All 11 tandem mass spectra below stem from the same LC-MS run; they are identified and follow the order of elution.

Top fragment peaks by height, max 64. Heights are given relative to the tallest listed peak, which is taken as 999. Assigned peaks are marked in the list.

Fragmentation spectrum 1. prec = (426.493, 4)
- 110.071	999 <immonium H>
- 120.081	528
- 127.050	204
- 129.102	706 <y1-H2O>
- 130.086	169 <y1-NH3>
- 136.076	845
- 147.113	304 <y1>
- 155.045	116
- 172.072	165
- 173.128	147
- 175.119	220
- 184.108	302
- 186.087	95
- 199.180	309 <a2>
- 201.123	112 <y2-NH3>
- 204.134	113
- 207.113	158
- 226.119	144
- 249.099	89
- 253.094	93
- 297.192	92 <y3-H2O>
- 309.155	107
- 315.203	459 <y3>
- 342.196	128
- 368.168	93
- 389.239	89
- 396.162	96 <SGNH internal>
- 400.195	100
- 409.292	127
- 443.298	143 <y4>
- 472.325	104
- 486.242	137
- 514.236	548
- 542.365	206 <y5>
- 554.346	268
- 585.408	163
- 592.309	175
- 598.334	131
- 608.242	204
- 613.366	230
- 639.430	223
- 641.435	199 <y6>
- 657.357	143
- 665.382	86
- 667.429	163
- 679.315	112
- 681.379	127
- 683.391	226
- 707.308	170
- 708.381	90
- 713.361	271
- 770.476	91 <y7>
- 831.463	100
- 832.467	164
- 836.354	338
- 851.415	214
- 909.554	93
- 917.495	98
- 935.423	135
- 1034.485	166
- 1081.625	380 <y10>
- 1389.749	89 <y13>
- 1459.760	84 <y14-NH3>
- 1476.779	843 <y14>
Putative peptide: ILSGNHPDVEVVKPAK
Confidence: high, 99%
Other possibilities: none
PTMs: none
Chemical formula: C76H127N21O23
Observed mass: 1701.943 Da
Residues whose order the peaks leave open: G4-H6, P7-V9, P14-A15

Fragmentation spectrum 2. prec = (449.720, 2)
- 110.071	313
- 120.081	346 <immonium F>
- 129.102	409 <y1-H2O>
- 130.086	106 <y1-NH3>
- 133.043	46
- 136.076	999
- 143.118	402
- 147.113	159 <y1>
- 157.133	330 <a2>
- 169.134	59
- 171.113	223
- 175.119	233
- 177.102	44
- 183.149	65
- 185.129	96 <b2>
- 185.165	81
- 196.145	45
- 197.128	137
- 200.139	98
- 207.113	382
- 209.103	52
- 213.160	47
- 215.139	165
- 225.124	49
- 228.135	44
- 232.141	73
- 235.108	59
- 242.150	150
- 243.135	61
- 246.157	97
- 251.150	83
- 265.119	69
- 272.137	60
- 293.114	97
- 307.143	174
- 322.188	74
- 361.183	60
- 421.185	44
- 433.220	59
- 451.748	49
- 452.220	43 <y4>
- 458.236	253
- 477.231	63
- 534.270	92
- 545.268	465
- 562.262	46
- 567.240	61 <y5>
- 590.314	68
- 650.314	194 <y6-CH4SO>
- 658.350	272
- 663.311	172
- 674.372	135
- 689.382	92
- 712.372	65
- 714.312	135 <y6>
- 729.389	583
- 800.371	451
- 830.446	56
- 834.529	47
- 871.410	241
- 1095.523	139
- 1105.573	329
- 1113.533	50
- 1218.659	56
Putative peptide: AIFDASM(ox)K
Confidence: fairly high, 90%
Other possibilities: none
PTMs: oxidation on M7
Chemical formula: C39H63N9O13S
Observed mass: 897.425 Da
Residues whose order the peaks leave open: A1-I2, A5-M7

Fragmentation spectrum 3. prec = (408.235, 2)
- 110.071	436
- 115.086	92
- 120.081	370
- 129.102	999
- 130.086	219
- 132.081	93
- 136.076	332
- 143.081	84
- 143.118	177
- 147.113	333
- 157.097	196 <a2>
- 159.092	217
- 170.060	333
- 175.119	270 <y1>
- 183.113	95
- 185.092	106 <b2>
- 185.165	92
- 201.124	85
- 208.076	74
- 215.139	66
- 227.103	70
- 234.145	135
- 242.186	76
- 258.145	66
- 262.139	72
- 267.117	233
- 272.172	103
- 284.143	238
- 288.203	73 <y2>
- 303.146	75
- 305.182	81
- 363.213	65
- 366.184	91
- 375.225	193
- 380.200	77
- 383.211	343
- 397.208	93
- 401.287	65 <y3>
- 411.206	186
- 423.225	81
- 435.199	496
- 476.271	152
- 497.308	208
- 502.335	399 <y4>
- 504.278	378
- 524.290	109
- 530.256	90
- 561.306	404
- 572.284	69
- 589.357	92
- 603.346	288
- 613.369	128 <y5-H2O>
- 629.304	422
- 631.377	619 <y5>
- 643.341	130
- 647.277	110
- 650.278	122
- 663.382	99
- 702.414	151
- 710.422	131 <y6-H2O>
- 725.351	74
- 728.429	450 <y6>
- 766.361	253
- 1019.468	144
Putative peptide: SPETLLR
Confidence: high, 99%
Other possibilities: none
PTMs: none
Chemical formula: C35H62N10O12
Observed mass: 814.455 Da
Residues whose order the peaks leave open: none

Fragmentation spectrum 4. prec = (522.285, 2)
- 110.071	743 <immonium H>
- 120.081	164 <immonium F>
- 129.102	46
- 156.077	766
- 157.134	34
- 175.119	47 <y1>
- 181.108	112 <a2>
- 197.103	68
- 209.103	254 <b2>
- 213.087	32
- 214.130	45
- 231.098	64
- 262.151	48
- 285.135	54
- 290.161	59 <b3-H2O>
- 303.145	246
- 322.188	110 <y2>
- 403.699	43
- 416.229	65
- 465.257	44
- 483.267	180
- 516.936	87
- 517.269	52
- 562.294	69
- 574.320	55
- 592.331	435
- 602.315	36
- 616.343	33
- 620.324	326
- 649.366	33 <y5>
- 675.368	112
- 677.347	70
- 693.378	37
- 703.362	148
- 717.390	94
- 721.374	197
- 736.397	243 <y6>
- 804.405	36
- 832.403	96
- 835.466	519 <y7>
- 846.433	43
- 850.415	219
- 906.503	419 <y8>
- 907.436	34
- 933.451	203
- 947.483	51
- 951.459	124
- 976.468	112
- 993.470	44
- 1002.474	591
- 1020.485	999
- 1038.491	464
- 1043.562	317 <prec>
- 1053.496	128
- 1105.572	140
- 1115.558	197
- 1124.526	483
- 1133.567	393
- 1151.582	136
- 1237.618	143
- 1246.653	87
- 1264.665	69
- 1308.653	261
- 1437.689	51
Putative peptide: HAVSVVEFR
Confidence: high, 99%
Other possibilities: none
PTMs: none
Chemical formula: C47H74N14O13
Observed mass: 1042.555 Da
Residues whose order the peaks leave open: V5-E7
Probable co-eluting peptide: EEAIALRDDYESR, charge 3, m/z 522.92; its peaks: y2 262.151, y8 1053.496, y9 1124.526, y10 1237.618, y11 1308.653, y12 1437.689

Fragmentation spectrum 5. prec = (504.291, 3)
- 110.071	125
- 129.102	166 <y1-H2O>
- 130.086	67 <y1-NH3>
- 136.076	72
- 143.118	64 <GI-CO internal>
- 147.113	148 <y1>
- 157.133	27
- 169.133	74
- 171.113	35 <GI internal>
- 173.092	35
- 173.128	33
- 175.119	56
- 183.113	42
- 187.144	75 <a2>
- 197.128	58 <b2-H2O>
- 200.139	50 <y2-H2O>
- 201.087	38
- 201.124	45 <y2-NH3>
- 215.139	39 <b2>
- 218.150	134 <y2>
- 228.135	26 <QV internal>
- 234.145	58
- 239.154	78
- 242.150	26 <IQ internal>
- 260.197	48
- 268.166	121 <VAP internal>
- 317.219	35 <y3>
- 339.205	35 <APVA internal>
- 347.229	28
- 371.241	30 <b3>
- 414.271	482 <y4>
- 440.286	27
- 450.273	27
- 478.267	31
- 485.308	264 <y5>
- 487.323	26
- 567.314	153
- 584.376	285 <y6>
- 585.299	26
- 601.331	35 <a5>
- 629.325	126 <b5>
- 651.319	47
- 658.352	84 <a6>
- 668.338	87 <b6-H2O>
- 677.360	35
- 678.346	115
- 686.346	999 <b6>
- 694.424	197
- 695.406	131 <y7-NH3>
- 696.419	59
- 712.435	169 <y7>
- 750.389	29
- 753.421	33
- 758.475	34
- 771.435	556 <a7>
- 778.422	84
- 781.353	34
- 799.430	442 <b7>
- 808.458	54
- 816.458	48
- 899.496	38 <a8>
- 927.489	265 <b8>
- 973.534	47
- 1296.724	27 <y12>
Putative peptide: TLREEGIQVAPVAK
Confidence: high, 99%
Other possibilities: none
PTMs: none
Chemical formula: C66H115N19O21
Observed mass: 1509.851 Da
Residues whose order the peaks leave open: T1-L2

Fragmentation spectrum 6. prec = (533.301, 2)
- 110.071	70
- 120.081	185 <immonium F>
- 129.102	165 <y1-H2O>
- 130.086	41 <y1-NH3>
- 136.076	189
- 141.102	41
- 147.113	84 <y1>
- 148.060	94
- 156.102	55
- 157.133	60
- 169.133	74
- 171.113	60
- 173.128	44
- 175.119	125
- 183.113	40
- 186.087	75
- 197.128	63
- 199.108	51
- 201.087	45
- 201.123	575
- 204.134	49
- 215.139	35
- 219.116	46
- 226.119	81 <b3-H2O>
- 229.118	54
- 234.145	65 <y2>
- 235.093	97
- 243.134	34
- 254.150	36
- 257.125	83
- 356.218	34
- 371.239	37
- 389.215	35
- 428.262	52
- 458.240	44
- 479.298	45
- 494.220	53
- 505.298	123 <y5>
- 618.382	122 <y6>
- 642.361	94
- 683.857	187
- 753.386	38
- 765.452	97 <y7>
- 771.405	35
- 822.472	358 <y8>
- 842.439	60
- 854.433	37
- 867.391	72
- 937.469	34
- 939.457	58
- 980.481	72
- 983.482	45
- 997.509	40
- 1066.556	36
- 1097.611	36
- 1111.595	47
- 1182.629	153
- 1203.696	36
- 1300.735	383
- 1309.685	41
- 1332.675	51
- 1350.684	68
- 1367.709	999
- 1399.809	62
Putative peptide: GSVGFISAISK
Confidence: high, 99%
Other possibilities: none
PTMs: none
Chemical formula: C48H80N12O15
Observed mass: 1064.587 Da
Residues whose order the peaks leave open: G1-V3, S7-I9

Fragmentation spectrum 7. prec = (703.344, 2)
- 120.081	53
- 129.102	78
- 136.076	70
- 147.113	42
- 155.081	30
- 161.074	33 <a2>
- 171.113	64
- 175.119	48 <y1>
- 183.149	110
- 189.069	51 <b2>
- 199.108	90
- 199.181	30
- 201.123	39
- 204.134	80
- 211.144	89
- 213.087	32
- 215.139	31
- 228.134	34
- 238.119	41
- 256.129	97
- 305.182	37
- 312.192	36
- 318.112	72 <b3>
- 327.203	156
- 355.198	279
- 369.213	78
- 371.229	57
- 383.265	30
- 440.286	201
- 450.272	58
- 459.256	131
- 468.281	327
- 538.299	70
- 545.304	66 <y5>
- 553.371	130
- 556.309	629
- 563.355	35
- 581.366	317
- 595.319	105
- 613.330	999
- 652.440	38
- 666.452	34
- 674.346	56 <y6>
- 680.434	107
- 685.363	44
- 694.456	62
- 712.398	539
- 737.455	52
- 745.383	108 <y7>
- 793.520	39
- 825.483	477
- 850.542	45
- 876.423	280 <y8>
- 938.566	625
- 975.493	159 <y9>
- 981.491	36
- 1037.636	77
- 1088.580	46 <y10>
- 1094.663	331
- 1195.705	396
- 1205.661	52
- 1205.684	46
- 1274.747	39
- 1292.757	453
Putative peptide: GMELVMAEGLEAR
Confidence: fairly high, 90%
Other possibilities: none
PTMs: none
Chemical formula: C58H100N16O20S2
Observed mass: 1404.673 Da
Residues whose order the peaks leave open: G1-M2, G9-A12
Probable co-eluting peptide: IPTGVLLVGPPGTGK, charge 2, m/z 703.42; its peaks: y1 147.113, y2 204.134, b2 211.144, y3 305.182, b3 312.192, b4 369.213, y5 459.256, b5 468.281, y6 556.309, b6 581.366, y7 613.330, y8 712.398, b8 793.520, y9 825.483, b9 850.542, y10 938.566, y11 1037.636, y12 1094.663, y13 1195.705, y14 1292.757

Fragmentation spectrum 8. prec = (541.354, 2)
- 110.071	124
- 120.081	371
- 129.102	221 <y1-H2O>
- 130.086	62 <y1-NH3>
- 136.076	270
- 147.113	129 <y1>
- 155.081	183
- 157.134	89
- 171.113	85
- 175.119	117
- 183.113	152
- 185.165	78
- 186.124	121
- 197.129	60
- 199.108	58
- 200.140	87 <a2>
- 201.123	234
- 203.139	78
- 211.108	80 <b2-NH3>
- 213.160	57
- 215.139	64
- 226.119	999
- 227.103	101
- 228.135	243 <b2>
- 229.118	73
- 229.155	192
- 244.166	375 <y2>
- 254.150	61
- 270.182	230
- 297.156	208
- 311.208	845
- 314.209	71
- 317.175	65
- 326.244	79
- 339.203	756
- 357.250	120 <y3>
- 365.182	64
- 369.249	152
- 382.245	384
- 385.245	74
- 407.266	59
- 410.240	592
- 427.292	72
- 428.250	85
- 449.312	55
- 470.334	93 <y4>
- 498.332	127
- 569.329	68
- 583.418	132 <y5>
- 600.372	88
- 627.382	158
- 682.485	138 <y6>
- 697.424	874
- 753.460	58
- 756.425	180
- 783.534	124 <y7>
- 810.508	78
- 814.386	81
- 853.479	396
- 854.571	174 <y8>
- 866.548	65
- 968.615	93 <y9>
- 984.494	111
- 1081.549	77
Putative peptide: LNATVILLPK
Confidence: high, 99%
Other possibilities: none
PTMs: none
Chemical formula: C51H92N12O13
Observed mass: 1080.693 Da
Residues whose order the peaks leave open: none

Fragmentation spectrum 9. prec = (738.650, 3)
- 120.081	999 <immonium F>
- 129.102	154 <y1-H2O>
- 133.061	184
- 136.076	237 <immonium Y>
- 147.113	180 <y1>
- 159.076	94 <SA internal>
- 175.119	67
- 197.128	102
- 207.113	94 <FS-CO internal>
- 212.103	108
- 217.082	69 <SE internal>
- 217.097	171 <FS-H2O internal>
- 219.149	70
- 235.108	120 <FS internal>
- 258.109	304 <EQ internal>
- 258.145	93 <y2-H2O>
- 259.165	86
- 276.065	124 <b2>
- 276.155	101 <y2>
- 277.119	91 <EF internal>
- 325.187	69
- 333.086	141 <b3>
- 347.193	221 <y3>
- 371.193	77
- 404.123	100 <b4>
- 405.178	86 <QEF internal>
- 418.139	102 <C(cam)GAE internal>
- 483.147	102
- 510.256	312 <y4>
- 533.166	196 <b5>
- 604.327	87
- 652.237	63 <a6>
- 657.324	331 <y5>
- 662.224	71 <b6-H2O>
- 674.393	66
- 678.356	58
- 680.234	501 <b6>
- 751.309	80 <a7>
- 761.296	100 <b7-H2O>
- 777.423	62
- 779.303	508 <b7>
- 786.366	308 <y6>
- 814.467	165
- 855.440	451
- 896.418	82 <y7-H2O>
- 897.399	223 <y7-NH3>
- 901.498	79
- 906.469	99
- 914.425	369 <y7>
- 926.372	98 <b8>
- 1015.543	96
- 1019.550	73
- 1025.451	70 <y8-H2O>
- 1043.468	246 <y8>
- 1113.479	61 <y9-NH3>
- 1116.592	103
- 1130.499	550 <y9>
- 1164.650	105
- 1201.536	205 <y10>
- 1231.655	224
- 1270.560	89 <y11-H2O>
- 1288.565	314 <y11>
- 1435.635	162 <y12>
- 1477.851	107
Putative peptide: DC(cam)GAEFVFSASEQEFYAEK
Confidence: high, 99%
Other possibilities: none
PTMs: carbamidomethylation on C2
Chemical formula: C98H136N22O35S
Observed mass: 2212.928 Da
Residues whose order the peaks leave open: D1-C2

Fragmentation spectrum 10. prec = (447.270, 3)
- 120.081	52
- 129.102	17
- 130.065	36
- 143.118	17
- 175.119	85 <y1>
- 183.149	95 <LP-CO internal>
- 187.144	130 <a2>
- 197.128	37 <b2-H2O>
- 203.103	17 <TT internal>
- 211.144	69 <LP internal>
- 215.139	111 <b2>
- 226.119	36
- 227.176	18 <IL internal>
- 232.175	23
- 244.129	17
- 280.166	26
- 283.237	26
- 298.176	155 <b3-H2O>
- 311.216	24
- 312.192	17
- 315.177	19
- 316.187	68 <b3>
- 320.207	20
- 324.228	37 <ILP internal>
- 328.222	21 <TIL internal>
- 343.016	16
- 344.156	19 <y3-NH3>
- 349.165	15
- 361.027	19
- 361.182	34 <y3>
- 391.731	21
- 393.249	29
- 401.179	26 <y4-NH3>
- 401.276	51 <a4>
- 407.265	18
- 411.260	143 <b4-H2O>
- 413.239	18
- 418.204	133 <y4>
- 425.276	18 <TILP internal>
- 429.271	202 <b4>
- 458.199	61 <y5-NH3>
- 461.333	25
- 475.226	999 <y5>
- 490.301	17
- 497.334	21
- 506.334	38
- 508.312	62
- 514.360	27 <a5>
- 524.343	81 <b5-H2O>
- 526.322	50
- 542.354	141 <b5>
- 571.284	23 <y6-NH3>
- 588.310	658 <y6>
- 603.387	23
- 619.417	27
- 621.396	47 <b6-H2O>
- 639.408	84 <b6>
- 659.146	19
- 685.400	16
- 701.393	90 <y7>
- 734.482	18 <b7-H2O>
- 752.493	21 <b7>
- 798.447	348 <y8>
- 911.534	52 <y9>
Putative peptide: ITTILPILGGGER
Confidence: high, 99%
Other possibilities: none
PTMs: none
Chemical formula: C60H106N16O18
Observed mass: 1338.788 Da
Residues whose order the peaks leave open: I1-T2, G11-E12

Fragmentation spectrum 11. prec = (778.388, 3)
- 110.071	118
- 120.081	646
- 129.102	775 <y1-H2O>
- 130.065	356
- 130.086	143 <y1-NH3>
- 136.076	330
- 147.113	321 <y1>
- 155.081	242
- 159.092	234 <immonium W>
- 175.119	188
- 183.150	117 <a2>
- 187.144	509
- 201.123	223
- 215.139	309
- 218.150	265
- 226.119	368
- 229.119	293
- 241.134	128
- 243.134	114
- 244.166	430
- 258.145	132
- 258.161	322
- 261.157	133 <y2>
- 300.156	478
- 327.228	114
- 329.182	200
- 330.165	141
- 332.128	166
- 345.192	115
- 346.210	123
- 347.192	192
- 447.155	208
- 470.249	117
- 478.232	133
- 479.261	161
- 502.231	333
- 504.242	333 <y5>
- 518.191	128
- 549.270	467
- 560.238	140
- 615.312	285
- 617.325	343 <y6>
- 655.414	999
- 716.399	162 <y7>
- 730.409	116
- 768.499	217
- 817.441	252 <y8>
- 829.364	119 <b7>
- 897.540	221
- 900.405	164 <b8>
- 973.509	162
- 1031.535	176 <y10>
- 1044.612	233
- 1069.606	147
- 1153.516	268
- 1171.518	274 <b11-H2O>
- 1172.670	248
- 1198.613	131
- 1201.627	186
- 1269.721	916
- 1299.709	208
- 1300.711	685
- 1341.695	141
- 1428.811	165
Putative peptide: LPDSWTEASTTLDVTVLGADNK
Confidence: fairly high, 90%
Other possibilities: none
PTMs: none
Chemical formula: C101H161N25O38
Observed mass: 2332.142 Da
Residues whose order the peaks leave open: L1-E7, S9-L12, D13-V14, G18-D20

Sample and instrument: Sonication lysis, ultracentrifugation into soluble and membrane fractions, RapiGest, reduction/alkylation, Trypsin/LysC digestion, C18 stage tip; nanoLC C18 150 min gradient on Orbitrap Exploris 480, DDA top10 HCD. The enzyme used for digestion was trypsin. The peptides were measured on Orbitrap Exploris 480.